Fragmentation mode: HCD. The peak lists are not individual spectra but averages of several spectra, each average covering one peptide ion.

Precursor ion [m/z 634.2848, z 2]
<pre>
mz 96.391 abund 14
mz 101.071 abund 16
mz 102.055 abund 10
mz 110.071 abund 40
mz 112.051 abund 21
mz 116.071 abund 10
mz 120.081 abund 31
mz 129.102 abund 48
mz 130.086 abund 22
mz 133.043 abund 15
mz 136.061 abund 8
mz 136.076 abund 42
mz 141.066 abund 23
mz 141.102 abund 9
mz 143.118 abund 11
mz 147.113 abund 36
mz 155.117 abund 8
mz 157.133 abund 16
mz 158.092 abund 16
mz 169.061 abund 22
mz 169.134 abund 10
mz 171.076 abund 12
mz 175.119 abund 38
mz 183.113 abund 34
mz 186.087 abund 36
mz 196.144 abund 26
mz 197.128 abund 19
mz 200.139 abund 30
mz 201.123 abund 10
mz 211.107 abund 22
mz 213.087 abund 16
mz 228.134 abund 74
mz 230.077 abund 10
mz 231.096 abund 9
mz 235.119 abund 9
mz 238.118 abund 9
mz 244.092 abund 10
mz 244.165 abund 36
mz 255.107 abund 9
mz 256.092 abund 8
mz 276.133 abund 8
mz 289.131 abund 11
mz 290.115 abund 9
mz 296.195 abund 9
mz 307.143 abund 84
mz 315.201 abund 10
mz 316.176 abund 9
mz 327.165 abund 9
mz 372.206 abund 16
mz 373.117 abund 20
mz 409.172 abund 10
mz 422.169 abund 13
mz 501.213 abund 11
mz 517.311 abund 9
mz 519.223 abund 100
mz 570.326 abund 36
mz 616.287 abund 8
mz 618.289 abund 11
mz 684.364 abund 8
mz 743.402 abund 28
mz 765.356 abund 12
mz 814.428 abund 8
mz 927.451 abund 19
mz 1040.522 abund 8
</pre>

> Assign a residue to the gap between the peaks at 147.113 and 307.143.
Peak-to-peak difference 160.030; matches cysteine (C) with carbamidomethylation, residue mass 160.031.

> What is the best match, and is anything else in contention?
ANSTEFVPDC[+57.0215]K
Certainty: confident

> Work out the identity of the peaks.
E immonium = 102.055 | F immonium = 120.081 | y1-H2O = 129.102 | y1-NH3 = 130.086 | C(cam) immonium = 133.043 | y1 = 147.113 | a2 = 158.092 | b2-NH3 = 169.061 | b2 = 186.087 | b3-H2O = 255.107 | b3-NH3 = 256.092 | y2-H2O = 289.131 | y2-NH3 = 290.115 | y2 = 307.143 | PDC[+57.0215] internal = 373.117 | y3 = 422.169 | y4-H2O = 501.213 | y4 = 519.223 | y5 = 618.289 | y6 = 765.356

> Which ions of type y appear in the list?
y1, y2, y3, y4, y5 and y6.

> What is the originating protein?
CTP synthase (pyrG, P0A7E5), residues 399 to 409.

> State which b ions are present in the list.
b2.

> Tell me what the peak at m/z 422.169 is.
m/z 422.169 is due to y3, that is, the last 3 residues (DCK), charge 1+.